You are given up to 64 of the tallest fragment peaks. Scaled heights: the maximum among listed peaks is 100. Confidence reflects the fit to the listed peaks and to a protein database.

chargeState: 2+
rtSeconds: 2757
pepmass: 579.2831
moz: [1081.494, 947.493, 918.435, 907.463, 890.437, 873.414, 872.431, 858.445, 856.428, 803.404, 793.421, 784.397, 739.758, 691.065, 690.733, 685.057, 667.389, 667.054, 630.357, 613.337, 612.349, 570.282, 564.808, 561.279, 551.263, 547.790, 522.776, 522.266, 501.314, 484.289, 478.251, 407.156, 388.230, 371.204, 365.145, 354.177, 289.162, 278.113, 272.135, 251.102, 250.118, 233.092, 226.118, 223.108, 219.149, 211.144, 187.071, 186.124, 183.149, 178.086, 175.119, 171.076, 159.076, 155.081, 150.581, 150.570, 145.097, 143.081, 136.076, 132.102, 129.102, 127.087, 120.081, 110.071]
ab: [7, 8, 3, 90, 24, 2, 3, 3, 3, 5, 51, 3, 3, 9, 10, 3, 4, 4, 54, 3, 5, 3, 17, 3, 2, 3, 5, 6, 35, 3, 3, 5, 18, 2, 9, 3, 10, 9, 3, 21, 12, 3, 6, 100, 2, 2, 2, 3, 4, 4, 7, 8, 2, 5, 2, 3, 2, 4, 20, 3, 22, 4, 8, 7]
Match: SYNYEIVNR
Conf.: 99%
Elemental formula: C51H76N14O17; Calculated mass: 1156.5513 Da; Share of listed intensity explained: 70%; From protein: Cytoplasmic dynein 1 heavy chain 1 (DYNC1H1, Q14204); Protein positions: 3376-3384; Neutral mass: 1156.552 Da
What each peak is:
* 136.076 = Imm-Y
* 175.119 = y1
* 223.108 = a2
* 233.092 = b2-18
* 250.118 = int YN-28
* 251.102 = b2
* 272.135 = y2-17
* 278.113 = int YN
* 289.162 = y2
* 365.145 = b3
* 371.204 = y3-17
* 388.230 = y3
* 407.156 = int NYE
* 484.289 = y4-17
* 501.314 = y4
* 570.282 = prec-18^2+
* 612.349 = y5-18
* 630.357 = y5
* 793.421 = y6
* 890.437 = y7-17
* 907.463 = y7

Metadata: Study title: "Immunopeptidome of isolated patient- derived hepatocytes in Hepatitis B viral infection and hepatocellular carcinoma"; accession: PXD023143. This one is from Homo sapiens. The analysis was done without digesting the sample with a protease. For these measurements the instrument was Orbitrap Fusion Lumos and fragmentation was done by HCD.